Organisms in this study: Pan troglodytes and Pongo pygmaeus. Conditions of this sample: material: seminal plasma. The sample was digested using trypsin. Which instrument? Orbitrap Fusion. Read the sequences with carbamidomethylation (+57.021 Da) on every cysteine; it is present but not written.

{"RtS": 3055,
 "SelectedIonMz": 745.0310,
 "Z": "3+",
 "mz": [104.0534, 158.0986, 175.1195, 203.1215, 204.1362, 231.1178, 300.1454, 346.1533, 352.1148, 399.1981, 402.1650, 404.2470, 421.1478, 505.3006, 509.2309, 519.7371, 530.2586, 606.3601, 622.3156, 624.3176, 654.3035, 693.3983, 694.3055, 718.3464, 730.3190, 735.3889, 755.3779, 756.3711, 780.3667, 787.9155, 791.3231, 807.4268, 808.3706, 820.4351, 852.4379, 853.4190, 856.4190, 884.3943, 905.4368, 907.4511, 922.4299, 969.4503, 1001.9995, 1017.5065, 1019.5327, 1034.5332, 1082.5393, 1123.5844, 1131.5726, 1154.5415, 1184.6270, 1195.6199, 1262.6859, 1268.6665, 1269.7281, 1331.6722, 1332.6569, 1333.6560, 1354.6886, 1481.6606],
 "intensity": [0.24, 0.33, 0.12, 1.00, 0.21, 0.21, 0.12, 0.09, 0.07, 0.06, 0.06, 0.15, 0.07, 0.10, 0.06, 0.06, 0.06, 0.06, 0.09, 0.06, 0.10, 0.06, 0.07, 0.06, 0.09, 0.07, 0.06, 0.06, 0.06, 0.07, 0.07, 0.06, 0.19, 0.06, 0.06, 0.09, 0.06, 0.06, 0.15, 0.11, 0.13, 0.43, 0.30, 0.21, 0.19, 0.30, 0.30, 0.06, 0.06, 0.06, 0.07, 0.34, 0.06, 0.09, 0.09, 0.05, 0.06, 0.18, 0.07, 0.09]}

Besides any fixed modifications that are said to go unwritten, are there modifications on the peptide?
Yes, it is modified: oxidation on M13.

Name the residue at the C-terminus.
Lysine [K].

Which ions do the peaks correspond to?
{"y2": 204.1362, "y4": 404.2470, "y5": 505.3006, "y7": 735.3889, "y9": 969.4503, "y10": 1082.5393, "y11": 1195.6199, "y12": 1332.6569, "y14++": 787.9155, "y15++": 852.4379, "y18++": 1001.9995, "b2": 231.1178, "b9++": 519.7371, "y15-CH4SO++": 820.4351, "y16-H2O++": 907.4511, "b8-NH3": 884.3943, "b11-NH3++": 624.3176, "b12-H2O": 1333.6560, "b13-NH3": 1481.6606, "a2": 203.1215, "internal VNGQ": 399.1981, "immonium M": 104.0534}

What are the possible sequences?
MVNGQEELHIISM[Oxidation]ETTSIGK
Estimated probability: 99%
Not ruled out: nothing close

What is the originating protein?
Protein-glutamine gamma-glutamyltransferase 4 (TGM4, Q3I1X4, Pongo pygmaeus), residues 400 to 419.

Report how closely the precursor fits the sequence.
With a calculated m/z of 745.0328, the error comes to -2.4 ppm.

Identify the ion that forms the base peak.
The signal at m/z 203.1215 corresponds to a2, namely the first 2 residues (MV), charge 1+, minus CO.

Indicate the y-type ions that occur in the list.
y2, y4, y5, y7, y9, y10, y11, y12, y14, y15 and y18.